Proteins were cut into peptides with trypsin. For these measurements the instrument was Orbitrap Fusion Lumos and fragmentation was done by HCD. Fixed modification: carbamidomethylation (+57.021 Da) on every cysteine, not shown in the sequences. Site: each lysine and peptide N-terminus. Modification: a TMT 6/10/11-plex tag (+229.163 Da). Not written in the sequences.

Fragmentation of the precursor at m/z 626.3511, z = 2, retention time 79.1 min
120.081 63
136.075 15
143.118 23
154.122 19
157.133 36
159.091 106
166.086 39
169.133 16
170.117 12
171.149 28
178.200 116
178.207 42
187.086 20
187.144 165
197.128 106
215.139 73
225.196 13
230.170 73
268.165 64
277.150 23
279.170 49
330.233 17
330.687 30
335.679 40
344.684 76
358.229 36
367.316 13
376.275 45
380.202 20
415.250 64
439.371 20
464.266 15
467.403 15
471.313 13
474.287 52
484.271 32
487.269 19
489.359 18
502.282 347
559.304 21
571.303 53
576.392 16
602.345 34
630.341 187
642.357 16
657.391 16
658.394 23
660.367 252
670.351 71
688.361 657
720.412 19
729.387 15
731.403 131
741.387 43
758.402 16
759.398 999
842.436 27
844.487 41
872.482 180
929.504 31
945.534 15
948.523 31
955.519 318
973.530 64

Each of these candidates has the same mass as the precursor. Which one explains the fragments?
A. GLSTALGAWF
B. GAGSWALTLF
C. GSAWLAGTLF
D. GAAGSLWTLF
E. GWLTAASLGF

B, sequence GAGSWALTLF. Counting the matched b and y ions gives 1 for A, 9 for B, 4 for C, 5 for D and 1 for E.

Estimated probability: 99%
Ions assigned: 120.081 [immonium F], 159.091 [immonium W], 166.086 [y1], 187.144 [int(LT-CO)], 197.128 [int(LT-H2O)], 215.139 [int(LT)], 230.170 [cleaved tag], 279.170 [y2], 330.233 [a2], 358.229 [b2], 415.250 [b3], 474.287 [a4], 484.271 [b4-H2O], 502.282 [b4], 660.367 [a5], 670.351 [b5-H2O], 688.361 [b5], 731.403 [a6], 741.387 [b6-H2O], 759.398 [b6], 844.487 [a7], 872.482 [b7], 945.534 [a8], 955.519 [b8-H2O], 973.530 [b8]